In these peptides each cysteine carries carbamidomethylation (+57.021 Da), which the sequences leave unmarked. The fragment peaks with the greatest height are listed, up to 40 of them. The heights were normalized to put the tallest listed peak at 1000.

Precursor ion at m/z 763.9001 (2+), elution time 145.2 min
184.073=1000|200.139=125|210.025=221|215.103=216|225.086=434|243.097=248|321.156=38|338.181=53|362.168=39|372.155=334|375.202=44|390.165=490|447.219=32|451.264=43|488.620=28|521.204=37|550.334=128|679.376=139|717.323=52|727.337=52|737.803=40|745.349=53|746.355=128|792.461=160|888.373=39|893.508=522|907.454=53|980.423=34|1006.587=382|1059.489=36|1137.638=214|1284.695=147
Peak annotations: y2 at 338.18; y3 at 451.26; y4 at 550.33; y5 at 679.38; y6 at 792.46; y7 at 893.51; y8 at 1006.59; y9 at 1137.64; y10 at 1284.70; b2 at 243.10; b3 at 390.17; b4 at 521.20; y2-NH3 at 321.16; b2-H2O at 225.09; b3-H2O at 372.16; b6-H2O at 717.32; a2 at 215.10; a3 at 362.17
Likeliest peptide: (+26.02)-ESFMLTIEVLYR
Match confidence: 0.90
Modifications: an acetaldehyde adduct on the N-terminus; Precursor error: +0.4 ppm; Measured neutral mass: 1525.786 Da; Order not fixed by the main ion series: E1-S2, Y11-R12

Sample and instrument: In terms of species, the sample is from Salmo salar. Recorded for this sample: material: blood plasma. Protease for the digest: trypsin. Recorded on Q Exactive.